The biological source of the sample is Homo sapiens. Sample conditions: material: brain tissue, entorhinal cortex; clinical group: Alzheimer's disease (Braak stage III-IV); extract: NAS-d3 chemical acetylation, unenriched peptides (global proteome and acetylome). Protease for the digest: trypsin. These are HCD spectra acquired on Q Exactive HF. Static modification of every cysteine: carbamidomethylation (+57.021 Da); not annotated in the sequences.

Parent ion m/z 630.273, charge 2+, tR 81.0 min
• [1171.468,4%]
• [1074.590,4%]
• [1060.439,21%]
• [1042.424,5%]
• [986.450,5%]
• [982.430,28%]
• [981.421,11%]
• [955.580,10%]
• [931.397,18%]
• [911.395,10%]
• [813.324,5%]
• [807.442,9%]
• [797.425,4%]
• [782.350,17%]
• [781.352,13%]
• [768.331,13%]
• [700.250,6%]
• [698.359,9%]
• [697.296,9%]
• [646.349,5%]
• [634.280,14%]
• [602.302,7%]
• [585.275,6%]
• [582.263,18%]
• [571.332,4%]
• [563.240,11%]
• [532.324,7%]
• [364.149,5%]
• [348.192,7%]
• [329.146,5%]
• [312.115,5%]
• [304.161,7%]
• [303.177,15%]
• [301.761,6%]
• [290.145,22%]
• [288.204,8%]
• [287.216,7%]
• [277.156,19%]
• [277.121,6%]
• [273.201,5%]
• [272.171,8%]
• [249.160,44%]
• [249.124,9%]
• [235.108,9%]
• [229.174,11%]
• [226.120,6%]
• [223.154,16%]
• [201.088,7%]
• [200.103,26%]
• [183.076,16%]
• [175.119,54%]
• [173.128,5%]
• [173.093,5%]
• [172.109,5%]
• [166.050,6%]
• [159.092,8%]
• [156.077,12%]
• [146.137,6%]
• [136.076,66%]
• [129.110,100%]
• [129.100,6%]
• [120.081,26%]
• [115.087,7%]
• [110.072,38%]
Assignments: y1+ (175.12), y2+ (304.16), y4+ (582.26), y5+ (697.30), y6+ (768.33), y7+ (931.40), y8+ (1060.44), b2+ (200.10), b3+ (329.15), b5+ (563.24), y8-H2O+ (1042.42), y9-NH3+ (1171.47), b2-NH3+ (183.08), b3-NH3+ (312.12), a2+ (172.11), int. EYA (364.15), imm(F) (120.08), imm(Y) (136.08)
Match: AQEYADFMER
Match probability: 0.99
Calculated monoisotopic mass: 1258.5288 Da
Explained intensity: 35%
Cleavages seen: 7 of 9
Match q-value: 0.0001
Protein match: BMP/retinoic acid-inducible neural-specific protein 2 (BRINP2, Q9C0B6)
Protein positions: 68-77
Measured neutral mass: 1258.531 Da
Residues the ladder does not order: A1-Q2, F7-M8